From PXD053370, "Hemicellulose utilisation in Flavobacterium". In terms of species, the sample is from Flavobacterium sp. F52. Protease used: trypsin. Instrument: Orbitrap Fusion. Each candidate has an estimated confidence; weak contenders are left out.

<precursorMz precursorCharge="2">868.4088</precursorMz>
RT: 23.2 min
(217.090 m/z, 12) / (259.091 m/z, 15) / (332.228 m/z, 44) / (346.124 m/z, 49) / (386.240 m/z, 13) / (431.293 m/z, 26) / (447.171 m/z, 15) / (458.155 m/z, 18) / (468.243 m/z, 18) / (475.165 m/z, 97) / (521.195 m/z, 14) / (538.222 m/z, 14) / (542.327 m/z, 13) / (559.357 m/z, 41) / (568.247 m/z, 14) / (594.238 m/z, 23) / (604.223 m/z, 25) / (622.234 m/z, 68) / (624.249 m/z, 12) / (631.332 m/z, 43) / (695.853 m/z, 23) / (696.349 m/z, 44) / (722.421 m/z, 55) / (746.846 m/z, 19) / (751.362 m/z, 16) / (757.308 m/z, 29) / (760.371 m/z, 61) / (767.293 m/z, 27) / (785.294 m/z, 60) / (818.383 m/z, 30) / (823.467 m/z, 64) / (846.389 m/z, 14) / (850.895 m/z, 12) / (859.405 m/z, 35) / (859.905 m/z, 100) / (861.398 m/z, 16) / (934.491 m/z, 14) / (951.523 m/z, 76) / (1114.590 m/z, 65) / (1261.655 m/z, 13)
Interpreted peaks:
ion	m/z
y3	332.228
y4	431.293
y5	559.357
y6	722.421
y7	823.467
y8	951.523
y9	1114.590
y10	1261.655
y10++	631.332
y11++	695.853
y12++	760.371
b3	346.124
b4	475.165
b5	622.234
b6	785.294
y5-NH3	542.327
y8-NH3	934.491
y12-H2O++	751.362
b5-H2O	604.223
b6-H2O	767.293
a4	447.171
a5	594.238
p-H2O++	859.405
p-NH3++	859.905
internal EE	259.091
Putative IDs:
1) TDEEFYQTYQVGKK, probability 99%
PTMs: none
Molecular formula: C78H114N18O27
Calculated monoisotopic mass: 1734.8101 Da
Share of listed intensity explained: 79%
Bond coverage: 10 of 13
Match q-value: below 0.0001
Residues whose order the peaks leave open: T1-D2, G12-K14